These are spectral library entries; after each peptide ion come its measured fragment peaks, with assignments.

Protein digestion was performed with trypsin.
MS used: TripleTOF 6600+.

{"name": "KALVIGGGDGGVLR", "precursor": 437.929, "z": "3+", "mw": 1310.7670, "data": {"110.071": 5, "115.049": [10, "int(GG)"], "127.051": 6, "129.102": 9, "130.062": 9, "145.060": [6, "int(GD-CO)"], "157.135": [10, "int(AL-CO)"], "172.075": 8, "173.056": [10, "int(GD)"], "175.118": [19, "y1"], "185.129": [14, "int(AL)"], "185.162": 9, "213.159": [5, "int(LV)"], "230.079": [9, "int(GGD)"], "251.165": [12, "y5++"], "263.190": [8, "b5++"], "269.087": 10, "284.193": 9, "287.098": [22, "int(GGGD)"], "288.203": [56, "y2"], "291.704": [10, "b6++"], "308.674": [14, "y6++"], "313.225": [16, "b3"], "340.161": 6, "365.695": [9, "y8++"], "387.272": [27, "y3"], "394.207": [14, "y9++"], "400.179": 9, "412.293": [99, "b4"], "416.262": 18, "432.268": 7, "444.294": [42, "y4"], "450.751": [12, "y10++"], "469.313": 6, "496.218": 7, "497.244": 5, "497.379": [15, "a5"], "499.243": 10, "501.314": [100, "y5"], "525.374": [77, "b5"], "527.294": 6, "570.295": 9, "570.788": 6, "582.394": [27, "b6"], "598.331": [8, "y6-H2O"], "616.339": [39, "y6"], "631.361": 11, "639.418": [28, "b7"], "639.426": 10, "655.355": [17, "y7-H2O"], "673.364": [28, "y7"], "696.443": [18, "b8"], "712.367": [8, "y8-H2O"], "712.385": 7, "730.385": [27, "y8"], "769.392": [47, "y9-H2O"], "787.404": [69, "y9"], "811.469": [23, "b9"], "915.490": 7, "915.498": 14, "925.510": [16, "b11"], "1028.589": 20, "1071.431": 6, "1127.659": 22}}
Estimated confidence: secure, 99%